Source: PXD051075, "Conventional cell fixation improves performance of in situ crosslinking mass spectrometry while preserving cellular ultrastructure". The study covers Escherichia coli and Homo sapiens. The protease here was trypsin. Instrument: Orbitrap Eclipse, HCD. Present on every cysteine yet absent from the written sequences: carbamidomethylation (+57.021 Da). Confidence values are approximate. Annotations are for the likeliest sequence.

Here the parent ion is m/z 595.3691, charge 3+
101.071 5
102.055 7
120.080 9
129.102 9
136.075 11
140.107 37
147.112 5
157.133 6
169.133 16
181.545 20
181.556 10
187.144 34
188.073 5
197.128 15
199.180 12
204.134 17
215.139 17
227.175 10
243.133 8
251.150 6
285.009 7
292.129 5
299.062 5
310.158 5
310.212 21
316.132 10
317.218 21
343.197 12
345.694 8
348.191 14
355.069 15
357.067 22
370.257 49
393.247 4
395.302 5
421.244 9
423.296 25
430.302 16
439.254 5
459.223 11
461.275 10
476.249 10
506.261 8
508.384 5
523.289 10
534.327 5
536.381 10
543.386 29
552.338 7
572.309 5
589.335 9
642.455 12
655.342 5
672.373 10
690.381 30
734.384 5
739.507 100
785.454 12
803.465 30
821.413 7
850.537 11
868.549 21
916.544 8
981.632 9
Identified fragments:
147.112 → y1 +K
204.134 → y2 +G
317.218 → y3 +L
430.302 → y4 +L
543.386 → y5 +L
642.455 → y6 +V
739.507 → y7 +P
370.257 → y7^2+
868.549 → y8 +E
981.632 → y9 +L
215.139 → b2 +TL
343.197 → b3 +Q
506.261 → b4 +Y
690.381 → b5 +K(prop)
345.694 → b5^2+
803.465 → b6 +L
916.544 → b7 +L
129.102 → y1-H2O
850.537 → y8-H2O
197.128 → b2-H2O
672.373 → b5-H2O
785.454 → b6-H2O
187.144 → a2
199.180 → int. LL-CO
227.175 → int. LL
243.133 → int. LE
292.129 → int. QY
310.212 → int. PVL
348.191 → int. YK(prop)
423.296 → int. PVLL
439.254 → int. LEPV
461.275 → int. YK(prop)L
476.249 → int. QYK(prop)
536.381 → int. PVLLL
589.335 → int. LQYK(prop)
101.071 → Imm-Q
102.055 → Imm-E
136.075 → Imm-Y
Suggested sequence: TLQYK(prop)LLEPVLLLGK
Confidence: fairly confident
Mods: propionylation on K5 | Calculated monoisotopic mass: 1783.0859 Da | Mass error: -0.2 ppm | Share of listed intensity explained: 72% | From protein: Small ribosomal subunit protein uS9 (RPS16, P62249) | Species: Homo sapiens | Neutral mass: 1783.085 Da